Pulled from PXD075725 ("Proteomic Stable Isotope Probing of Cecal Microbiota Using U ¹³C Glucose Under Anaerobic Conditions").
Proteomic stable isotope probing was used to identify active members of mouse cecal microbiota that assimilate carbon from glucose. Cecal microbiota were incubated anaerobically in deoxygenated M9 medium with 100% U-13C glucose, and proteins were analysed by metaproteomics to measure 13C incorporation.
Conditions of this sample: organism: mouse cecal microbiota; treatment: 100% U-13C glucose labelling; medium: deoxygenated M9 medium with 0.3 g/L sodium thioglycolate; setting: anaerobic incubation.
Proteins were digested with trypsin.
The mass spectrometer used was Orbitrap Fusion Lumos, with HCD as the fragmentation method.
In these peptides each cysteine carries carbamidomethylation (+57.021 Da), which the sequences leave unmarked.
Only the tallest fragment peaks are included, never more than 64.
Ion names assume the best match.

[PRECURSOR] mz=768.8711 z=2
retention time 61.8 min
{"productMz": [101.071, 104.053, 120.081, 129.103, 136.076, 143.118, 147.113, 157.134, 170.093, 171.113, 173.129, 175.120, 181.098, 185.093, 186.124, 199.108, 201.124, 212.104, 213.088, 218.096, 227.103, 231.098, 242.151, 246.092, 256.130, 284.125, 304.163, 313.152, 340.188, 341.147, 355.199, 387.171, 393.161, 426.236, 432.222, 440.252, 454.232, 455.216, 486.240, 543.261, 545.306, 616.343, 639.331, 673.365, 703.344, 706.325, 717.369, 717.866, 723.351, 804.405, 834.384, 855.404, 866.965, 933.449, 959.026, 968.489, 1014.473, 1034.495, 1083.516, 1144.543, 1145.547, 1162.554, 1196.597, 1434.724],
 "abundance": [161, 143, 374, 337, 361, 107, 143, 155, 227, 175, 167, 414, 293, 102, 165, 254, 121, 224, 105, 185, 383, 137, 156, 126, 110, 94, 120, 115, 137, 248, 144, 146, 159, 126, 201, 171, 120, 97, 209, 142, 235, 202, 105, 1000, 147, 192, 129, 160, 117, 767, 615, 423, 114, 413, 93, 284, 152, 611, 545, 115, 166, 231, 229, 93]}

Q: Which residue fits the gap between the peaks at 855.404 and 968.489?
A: gap=113.085; residue=leucine or isoleucine (L/I); residue mass=113.084

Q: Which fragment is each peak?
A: 104.053 immonium M, 136.076 immonium Y, 175.120 y1, 212.104 b3, 284.125 GPE internal, 313.152 a4, 340.188 PEL internal, 341.147 b4, 426.236 a5, 454.232 b5, 455.216 PELD internal, 639.331 y5, 703.344 y12-NH3^2, 855.404 y7, 968.489 y8, 1083.516 y9, 1196.597 y10

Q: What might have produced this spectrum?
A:
- GGPELDLSEMYAVR (prob. 0.99)
Further peaks fit a co-eluting peptide: MPSAVGYQPTLQTEMGALQER [z=3] - 304.163 y2, 387.171 b4, 432.222 y3, 486.240 b5, 543.261 b6, 545.306 y4, 616.343 y5, 673.365 y6, 706.325 b7, 804.405 y7, 834.384 b8, 933.449 y8, 1034.495 y9, 1162.554 y10